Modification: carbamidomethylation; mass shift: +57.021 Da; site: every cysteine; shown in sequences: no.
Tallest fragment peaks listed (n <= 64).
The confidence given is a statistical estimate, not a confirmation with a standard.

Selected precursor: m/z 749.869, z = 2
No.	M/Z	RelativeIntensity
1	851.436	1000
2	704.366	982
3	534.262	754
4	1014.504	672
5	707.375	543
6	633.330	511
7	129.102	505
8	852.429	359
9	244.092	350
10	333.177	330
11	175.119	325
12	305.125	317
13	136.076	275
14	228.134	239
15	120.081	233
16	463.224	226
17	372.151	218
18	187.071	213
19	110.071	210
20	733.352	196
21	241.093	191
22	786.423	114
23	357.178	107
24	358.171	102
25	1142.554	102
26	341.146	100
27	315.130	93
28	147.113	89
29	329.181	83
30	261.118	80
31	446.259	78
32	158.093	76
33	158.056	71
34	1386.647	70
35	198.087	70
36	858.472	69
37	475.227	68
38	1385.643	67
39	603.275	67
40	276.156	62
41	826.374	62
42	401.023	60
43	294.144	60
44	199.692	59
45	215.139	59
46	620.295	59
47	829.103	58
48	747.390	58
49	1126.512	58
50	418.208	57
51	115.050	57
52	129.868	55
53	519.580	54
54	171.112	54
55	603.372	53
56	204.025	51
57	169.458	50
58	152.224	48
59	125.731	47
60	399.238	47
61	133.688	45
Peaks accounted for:
175.119,y1 +R
463.224,y4 +SNS
534.262,y5 +A
633.330,y6 +V
704.366,y7 +A
851.436,y8 +F
1014.504,y9 +Y
1142.554,y10 +Q
1385.643,y13 +GGE
171.112,b2 +IG
228.134,b3 +G
357.178,b4 +E
158.093,y1-NH3
329.181,a4
115.050,internal GG
187.071,internal GE
244.092,internal GGE
315.130,internal GEQ
372.151,internal GGEQ
120.081,Imm-F
136.076,Imm-Y
1386.647,y13 isotope
Leading candidate: IGGEQYFAVASNSR
Assignment confidence: 0.99
Next best: none in contention
Modified residues: none
Matched intensity: 59%
Measured neutral mass: 1497.723 Da

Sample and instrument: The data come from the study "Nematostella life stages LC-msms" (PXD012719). Organism(s): Nematostella vectensis. Peptides were generated by digestion with trypsin. Instrument: Q Exactive, HCD.